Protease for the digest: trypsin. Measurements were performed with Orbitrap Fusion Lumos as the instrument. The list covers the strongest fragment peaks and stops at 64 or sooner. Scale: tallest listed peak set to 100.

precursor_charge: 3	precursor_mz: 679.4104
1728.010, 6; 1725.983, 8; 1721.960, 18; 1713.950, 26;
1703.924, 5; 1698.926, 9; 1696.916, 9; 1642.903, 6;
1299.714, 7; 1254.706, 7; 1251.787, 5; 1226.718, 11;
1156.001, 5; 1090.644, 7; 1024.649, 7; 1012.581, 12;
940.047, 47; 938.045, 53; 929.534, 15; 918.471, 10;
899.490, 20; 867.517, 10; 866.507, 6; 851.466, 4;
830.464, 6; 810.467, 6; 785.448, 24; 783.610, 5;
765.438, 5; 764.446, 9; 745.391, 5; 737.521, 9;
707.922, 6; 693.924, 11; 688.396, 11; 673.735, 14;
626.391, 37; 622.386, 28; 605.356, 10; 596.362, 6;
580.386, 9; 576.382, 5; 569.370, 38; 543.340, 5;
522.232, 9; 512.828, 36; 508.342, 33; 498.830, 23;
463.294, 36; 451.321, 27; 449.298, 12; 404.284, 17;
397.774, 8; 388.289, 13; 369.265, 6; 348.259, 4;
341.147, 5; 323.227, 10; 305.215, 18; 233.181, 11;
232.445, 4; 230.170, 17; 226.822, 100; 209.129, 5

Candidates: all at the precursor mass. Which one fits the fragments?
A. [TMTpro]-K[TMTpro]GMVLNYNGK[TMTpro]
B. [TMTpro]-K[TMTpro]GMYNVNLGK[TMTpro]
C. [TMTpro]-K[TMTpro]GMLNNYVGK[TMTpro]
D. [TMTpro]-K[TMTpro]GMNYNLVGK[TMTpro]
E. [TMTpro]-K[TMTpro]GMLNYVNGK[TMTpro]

Answer: A, [TMTpro]-K[TMTpro]GMVLNYNGK[TMTpro]. Counting the matched b and y ions gives 17 for A, 7 for B, 7 for C, 7 for D and 9 for E.

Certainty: 0.99
Labelled peaks:
305.22,whole tag
369.27,b1²⁺
397.77,b2²⁺
451.32,y1
463.29,b3²⁺
508.34,y2
512.83,b4²⁺
569.37,b5²⁺
605.36,y3-NH3
622.39,y3
626.39,b6²⁺
673.74,prec-NH3³⁺
707.92,b7²⁺
737.52,b1
785.45,y4
899.49,y5
1012.58,y6
1024.65,b4
1251.79,b6
1299.71,y9